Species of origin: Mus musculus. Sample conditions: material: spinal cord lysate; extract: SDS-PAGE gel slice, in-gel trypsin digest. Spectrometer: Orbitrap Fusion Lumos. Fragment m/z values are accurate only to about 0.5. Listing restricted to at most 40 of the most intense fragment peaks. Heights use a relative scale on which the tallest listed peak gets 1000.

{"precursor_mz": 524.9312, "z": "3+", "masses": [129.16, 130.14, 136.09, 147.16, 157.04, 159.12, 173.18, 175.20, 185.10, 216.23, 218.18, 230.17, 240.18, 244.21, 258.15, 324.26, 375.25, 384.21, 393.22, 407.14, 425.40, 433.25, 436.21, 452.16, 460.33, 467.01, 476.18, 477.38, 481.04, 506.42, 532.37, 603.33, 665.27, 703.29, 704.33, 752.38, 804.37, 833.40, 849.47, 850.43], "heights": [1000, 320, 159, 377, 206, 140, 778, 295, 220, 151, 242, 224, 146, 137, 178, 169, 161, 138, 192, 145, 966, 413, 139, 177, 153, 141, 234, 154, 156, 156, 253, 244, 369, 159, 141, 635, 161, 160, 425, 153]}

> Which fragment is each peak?
147.16 -> y1, 218.18 -> y2, 433.25 -> y4, 532.37 -> y5, 603.33 -> y6, 476.18 -> y9++, 324.26 -> b3, 452.16 -> b4, 129.16 -> y1-H2O, 159.12 -> a2

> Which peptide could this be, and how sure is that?
SVHQLGSNM(ox)AVSQAK
Confidence in the match: very high

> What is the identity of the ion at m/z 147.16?
The peak at m/z 147.16 is y1: the last residue (K), charge 1+.

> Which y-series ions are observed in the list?
y1, y2, y4, y5, y6 and y9.

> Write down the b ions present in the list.
b3 and b4.